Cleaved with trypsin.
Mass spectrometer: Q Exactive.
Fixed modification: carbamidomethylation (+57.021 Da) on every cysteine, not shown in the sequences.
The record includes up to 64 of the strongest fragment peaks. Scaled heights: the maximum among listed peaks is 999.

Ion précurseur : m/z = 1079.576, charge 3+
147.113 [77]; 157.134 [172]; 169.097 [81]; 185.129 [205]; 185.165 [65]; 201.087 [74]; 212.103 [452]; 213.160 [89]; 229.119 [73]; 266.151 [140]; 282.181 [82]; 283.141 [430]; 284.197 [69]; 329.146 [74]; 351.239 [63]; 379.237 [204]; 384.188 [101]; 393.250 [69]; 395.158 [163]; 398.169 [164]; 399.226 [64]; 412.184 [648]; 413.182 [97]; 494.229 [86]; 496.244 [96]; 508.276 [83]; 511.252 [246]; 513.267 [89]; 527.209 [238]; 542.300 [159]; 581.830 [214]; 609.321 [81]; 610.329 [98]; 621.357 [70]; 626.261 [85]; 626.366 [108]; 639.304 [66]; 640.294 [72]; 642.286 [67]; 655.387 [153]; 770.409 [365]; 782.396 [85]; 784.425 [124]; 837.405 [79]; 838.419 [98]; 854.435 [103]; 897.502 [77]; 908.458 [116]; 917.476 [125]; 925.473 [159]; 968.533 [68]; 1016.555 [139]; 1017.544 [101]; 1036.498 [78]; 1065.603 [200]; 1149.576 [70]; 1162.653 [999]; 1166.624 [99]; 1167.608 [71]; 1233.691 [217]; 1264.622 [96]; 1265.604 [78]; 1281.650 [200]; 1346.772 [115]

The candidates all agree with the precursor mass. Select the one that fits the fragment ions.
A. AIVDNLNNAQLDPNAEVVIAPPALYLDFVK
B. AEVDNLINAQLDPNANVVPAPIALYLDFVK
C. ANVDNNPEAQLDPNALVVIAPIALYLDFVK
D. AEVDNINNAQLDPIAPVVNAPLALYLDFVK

A. Matched b and y ion counts: 19 for A, 9 for B, 7 for C and 8 for D.

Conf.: 99%
Peak assignments:
147.113  y1
157.134  a2
169.097  int AP
185.129  b2
185.165  int IV-CO
201.087  int AE
212.103  int PN
213.160  int IV
229.119  int LD
266.151  int APP
282.181  int IAP
283.141  int PNA
284.197  b3
329.146  int VDN
379.237  int IAPP
393.250  y3
398.169  int DPNA
399.226  b4
412.184  int PNAE
496.244  b5-NH3
508.276  y4
511.252  int PNAEV
513.267  b5
542.300  int PPALY
581.830  y10 2+
609.321  b6-NH3
621.357  y5
655.387  int PPALYL
784.425  y6
837.405  b8-NH3
854.435  b8
897.502  y7
908.458  b9-NH3
925.473  b9
1036.498  b10-NH3
1065.603  y9
1162.653  y10
1166.624  b11
1233.691  y11
1264.622  b12-NH3
1281.650  b12
1346.772  y12